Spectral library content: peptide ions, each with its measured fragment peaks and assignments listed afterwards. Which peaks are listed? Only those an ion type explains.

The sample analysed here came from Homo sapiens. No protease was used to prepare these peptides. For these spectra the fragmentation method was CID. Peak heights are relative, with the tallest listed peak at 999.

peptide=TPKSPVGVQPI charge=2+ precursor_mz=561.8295
211.145 17 y2-H2O
229.155 395 y2
327.204 34 b3
339.203 91 y3-H2O
340.186 50 y3-NH3
357.213 98 y3
383.727 24 b8++
414.237 12 b4
438.752 14 b9-H2O++
439.244 12 b9-NH3++
447.756 51 b9++
496.278 24 b10++
511.307 13 y10++
513.304 16 y5
610.356 49 b6
667.377 23 b7
709.429 20 y7
748.435 13 b8-H2O
766.447 419 b8
796.458 74 y8
876.493 24 b9-H2O
894.505 999 b9
924.554 13 y9
How sure: firm

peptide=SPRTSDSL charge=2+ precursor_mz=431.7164
132.102 165 y1
157.096 46 a2
185.092 149 b2
219.134 242 y2
316.150 100 y3-H2O
322.653 55 b6++
341.193 168 b3
357.164 146 b7-H2O++
366.169 338 b7++
379.195 112 y7-H2O++
388.201 57 y7++
442.240 65 b4
504.229 65 y5-H2O
522.241 109 y5
529.273 207 b5
557.270 47 int PRTSD
626.288 48 b6-H2O
644.300 569 b6
660.330 57 y6-H2O
678.341 47 y6
713.321 149 b7-H2O
731.332 999 b7
757.388 47 y7-H2O
How sure: firm

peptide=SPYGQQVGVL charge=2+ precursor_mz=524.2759
288.191 79 y3
387.260 147 y4
533.235 136 b5
661.294 197 b6
760.363 258 b7
817.384 359 b8
916.453 999 b9
How sure: firm

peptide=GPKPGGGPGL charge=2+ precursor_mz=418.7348
127.087 27 a2
132.102 19 y1
155.082 75 b2
226.155 70 int PK
265.166 126 b3-H2O
266.149 22 b3-NH3
269.124 17 int PGGG
283.176 453 b3
286.176 189 y3
324.677 42 b8++
341.697 24 y8++
343.197 54 y4
344.183 53 b9-H2O++
353.189 99 b9++
390.225 33 y9++
400.215 20 y5
423.197 22 int PGGGPG
437.251 24 b5
494.272 62 b6
533.283 34 b7-H2O
551.294 223 b7
554.293 999 y7
682.389 106 y8
705.368 119 b9
How sure: firm